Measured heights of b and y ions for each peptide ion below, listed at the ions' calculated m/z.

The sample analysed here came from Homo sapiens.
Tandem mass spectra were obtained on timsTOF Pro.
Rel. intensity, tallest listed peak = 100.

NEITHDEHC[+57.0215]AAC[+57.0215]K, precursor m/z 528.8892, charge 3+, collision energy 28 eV
Mz 244.09 I 64 ion b2
Mz 307.14 I 36 ion y2
Mz 357.18 I 36 ion b3
Mz 438.18 I 67 ion y7^2
Mz 458.22 I 55 ion b4
Mz 495.69 I 42 ion y8^2
Mz 564.22 I 78 ion y9^2
Mz 609.25 I 8 ion y5
Mz 614.75 I 33 ion y10^2
Mz 671.29 I 100 ion y11^2
Mz 710.31 I 55 ion b6
Mz 735.81 I 55 ion y12^2
Mz 746.31 I 35 ion y6
Mz 839.35 I 39 ion b7
Mz 875.35 I 35 ion y7
Mz 976.41 I 18 ion b8
Mz 990.38 I 41 ion y8

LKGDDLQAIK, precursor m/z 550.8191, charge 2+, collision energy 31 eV
Mz 242.19 I 11 ion b2
Mz 260.20 I 18 ion y2
Mz 299.21 I 2 ion b3
Mz 331.23 I 17 ion y3
Mz 414.23 I 5 ion b4
Mz 459.29 I 10 ion y4
Mz 529.26 I 11 ion b5
Mz 572.38 I 12 ion y5
Mz 642.35 I 6 ion b6
Mz 687.40 I 16 ion y6
Mz 770.40 I 6 ion b7
Mz 802.43 I 11 ion y7
Mz 841.44 I 21 ion b8
Mz 859.45 I 100 ion y8
Mz 954.53 I 9 ion b9
Mz 987.55 I 11 ion y9

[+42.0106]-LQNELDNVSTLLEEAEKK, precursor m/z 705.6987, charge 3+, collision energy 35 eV
Mz 284.16 I 47 ion b2
Mz 398.20 I 30 ion b3
Mz 404.25 I 12 ion y3
Mz 423.73 I 46 ion y7^2
Mz 475.29 I 83 ion y4
Mz 527.25 I 29 ion b4
Mz 574.31 I 33 ion y10^2
Mz 604.33 I 60 ion y5
Mz 640.33 I 24 ion b5
Mz 680.87 I 7 ion y12^2
Mz 733.37 I 100 ion y6
Mz 738.38 I 34 ion y13^2
Mz 755.36 I 36 ion b6
Mz 794.93 I 47 ion y14^2
Mz 846.46 I 43 ion y7
Mz 859.45 I 41 ion y15^2
Mz 869.40 I 24 ion b7
Mz 916.47 I 22 ion y16^2
Mz 959.54 I 31 ion y8
Mz 968.47 I 13 ion b8
Mz 980.50 I 40 ion y17^2
Mz 1060.59 I 24 ion y9
Mz 1147.62 I 37 ion y10
Mz 1156.55 I 21 ion b10

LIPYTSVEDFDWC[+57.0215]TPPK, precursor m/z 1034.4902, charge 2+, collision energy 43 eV
Mz 227.18 I 72 ion b2
Mz 244.17 I 48 ion y2
Mz 324.23 I 21 ion b3
Mz 341.22 I 89 ion y3
Mz 442.27 I 50 ion y4
Mz 487.29 I 23 ion b4
Mz 588.34 I 56 ion b5
Mz 602.30 I 73 ion y5
Mz 675.37 I 10 ion b6
Mz 774.44 I 42 ion b7
Mz 788.38 I 9 ion y6
Mz 903.40 I 100 ion y7
Mz 1050.47 I 83 ion y8
Mz 1165.50 I 35 ion y9
Mz 1165.58 I 22 ion b10
Mz 1294.54 I 16 ion y10
Mz 1393.61 I 44 ion y11
Mz 1466.68 I 21 ion b12
Mz 1480.64 I 19 ion y12
Mz 1581.69 I 50 ion y13

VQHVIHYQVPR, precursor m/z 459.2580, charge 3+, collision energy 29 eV
Mz 272.17 I 34 ion y2
Mz 357.71 I 45 ion b6^2
Mz 365.19 I 45 ion b3
Mz 371.24 I 56 ion y3
Mz 400.21 I 50 ion y6^2
Mz 464.26 I 31 ion b4
Mz 499.30 I 67 ion y4
Mz 503.27 I 70 ion b8^2
Mz 506.29 I 96 ion y8^2
Mz 574.82 I 40 ion y9^2
Mz 577.35 I 53 ion b5
Mz 662.36 I 100 ion y5
Mz 799.42 I 47 ion y6
Mz 877.47 I 36 ion b7
Mz 912.51 I 26 ion y7
Mz 1011.57 I 19 ion y8

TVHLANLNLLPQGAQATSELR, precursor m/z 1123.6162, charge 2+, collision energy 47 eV
Mz 288.20 I 100 ion y2
Mz 338.18 I 74 ion b3
Mz 451.27 I 65 ion b4
Mz 504.28 I 60 ion y4
Mz 522.30 I 45 ion b5
Mz 605.33 I 54 ion y5
Mz 636.35 I 30 ion b6
Mz 676.36 I 35 ion y6
Mz 749.43 I 11 ion b7
Mz 804.42 I 72 ion y7
Mz 863.47 I 52 ion b8
Mz 875.46 I 59 ion y8
Mz 932.48 I 22 ion y9
Mz 976.56 I 11 ion b9
Mz 1060.54 I 41 ion y10
Mz 1089.64 I 74 ion b10
Mz 1157.59 I 93 ion y11
Mz 1270.68 I 45 ion y12
Mz 1314.75 I 38 ion b12
Mz 1497.80 I 56 ion y14

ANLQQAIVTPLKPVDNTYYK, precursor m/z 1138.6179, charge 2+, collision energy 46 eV
Mz 427.23 I 38 ion b4
Mz 473.24 I 58 ion y3
Mz 555.29 I 61 ion b5
Mz 574.29 I 65 ion y4
Mz 626.33 I 22 ion b6
Mz 688.33 I 100 ion y5
Mz 739.41 I 86 ion b7
Mz 803.36 I 38 ion y6
Mz 838.48 I 68 ion b8
Mz 939.53 I 62 ion b9
Mz 999.48 I 32 ion y8
Mz 1277.76 I 36 ion b12
Mz 1337.71 I 60 ion y11
Mz 1537.83 I 59 ion y13

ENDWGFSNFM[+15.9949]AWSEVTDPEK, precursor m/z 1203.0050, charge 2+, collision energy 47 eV
Mz 359.12 I 53 ion b3
Mz 373.21 I 100 ion y3
Mz 488.24 I 51 ion y4
Mz 545.20 I 71 ion b4
Mz 589.28 I 55 ion y5
Mz 602.22 I 41 ion b5
Mz 688.35 I 57 ion y6
Mz 749.29 I 53 ion b6
Mz 817.39 I 30 ion y7
Mz 836.32 I 48 ion b7
Mz 904.43 I 39 ion y8
Mz 1090.51 I 55 ion y9
Mz 1097.43 I 25 ion b9
Mz 1161.54 I 73 ion y10
Mz 1244.47 I 11 ion b10
Mz 1315.50 I 62 ion b11
Mz 1455.65 I 55 ion y12
Mz 1501.58 I 24 ion b12
Mz 1656.72 I 37 ion y14

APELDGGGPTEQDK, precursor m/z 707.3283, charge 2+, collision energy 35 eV
Mz 298.14 I 100 ion b3
Mz 411.22 I 50 ion b4
Mz 519.24 I 30 ion y4
Mz 526.25 I 52 ion b5
Mz 620.29 I 73 ion y5
Mz 697.32 I 50 ion b8
Mz 717.34 I 50 ion y6
Mz 774.36 I 36 ion y7
Mz 831.38 I 53 ion y8
Mz 888.41 I 88 ion y9
Mz 895.42 I 27 ion b10
Mz 1003.43 I 74 ion y10
Mz 1116.52 I 24 ion y11
Mz 1245.56 I 51 ion y12

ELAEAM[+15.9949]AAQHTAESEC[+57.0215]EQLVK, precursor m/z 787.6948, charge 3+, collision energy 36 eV
Mz 243.13 I 59 ion b2
Mz 314.17 I 30 ion b3
Mz 359.27 I 23 ion y3
Mz 388.70 I 47 ion y6^2
Mz 443.21 I 11 ion b4
Mz 487.32 I 14 ion y4
Mz 496.74 I 23 ion y8^2
Mz 514.25 I 39 ion b5
Mz 534.74 I 31 ion b10^2
Mz 585.27 I 43 ion b11^2
Mz 661.29 I 14 ion b6
Mz 715.83 I 43 ion y12^2
Mz 776.40 I 29 ion y6
Mz 803.36 I 14 ion b8
Mz 815.38 I 67 ion y14^2
Mz 850.90 I 39 ion y15^2
Mz 905.44 I 13 ion y7
Mz 924.42 I 60 ion y16^2
Mz 937.88 I 24 ion b17^2
Mz 959.94 I 100 ion y17^2
Mz 992.47 I 22 ion y8
Mz 1024.46 I 52 ion y18^2
Mz 1058.45 I 11 ion b19^2
Mz 1059.98 I 92 ion y19^2
Mz 1121.51 I 23 ion y9
Mz 1192.55 I 25 ion y10
Mz 1293.60 I 23 ion y11
Mz 1430.66 I 29 ion y12

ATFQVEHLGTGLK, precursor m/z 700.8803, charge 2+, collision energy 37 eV
Mz 260.20 I 14 ion y2
Mz 317.22 I 21 ion y3
Mz 320.16 I 14 ion b3
Mz 418.27 I 31 ion y4
Mz 448.22 I 15 ion b4
Mz 475.29 I 100 ion y5
Mz 547.29 I 19 ion b5
Mz 588.37 I 23 ion y6
Mz 676.33 I 8 ion b6
Mz 725.43 I 41 ion y7
Mz 813.39 I 14 ion b7
Mz 854.47 I 60 ion y8
Mz 926.47 I 21 ion b8
Mz 953.54 I 22 ion y9
Mz 983.49 I 3 ion b9
Mz 1081.60 I 23 ion y10
Mz 1141.56 I 11 ion b11
Mz 1228.67 I 14 ion y11
Mz 1254.65 I 8 ion b12

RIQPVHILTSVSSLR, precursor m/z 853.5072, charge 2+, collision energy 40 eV
Mz 375.24 I 71 ion y3
Mz 398.25 I 53 ion b3
Mz 594.37 I 77 ion b5
Mz 731.43 I 100 ion b6
Mz 749.42 I 44 ion y7
Mz 844.52 I 67 ion b7
Mz 862.50 I 33 ion y8
Mz 1112.64 I 16 ion y10
Mz 1244.75 I 31 ion b11
Mz 1308.76 I 37 ion y12
Mz 1531.90 I 31 ion b14

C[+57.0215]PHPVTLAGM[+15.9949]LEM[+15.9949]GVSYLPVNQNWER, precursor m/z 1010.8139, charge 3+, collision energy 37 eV
Mz 490.24 I 50 ion y3
Mz 492.20 I 66 ion b4
Mz 521.76 I 23 ion y8^2
Mz 604.28 I 30 ion y4
Mz 661.82 I 58 ion b12^2
Mz 703.35 I 72 ion y11^2
Mz 763.84 I 26 ion b14^2
Mz 813.38 I 56 ion b15^2
Mz 846.39 I 11 ion y6
Mz 854.91 I 13 ion y14^2
Mz 856.89 I 44 ion b16^2
Mz 876.44 I 16 ion b8
Mz 938.43 I 53 ion b17^2
Mz 994.97 I 100 ion b18^2
Mz 1042.51 I 70 ion y8
Mz 1043.49 I 11 ion b19^2
Mz 1080.50 I 50 ion b10
Mz 1155.59 I 74 ion y9
Mz 1270.12 I 47 ion y22^2
Mz 1405.69 I 43 ion y11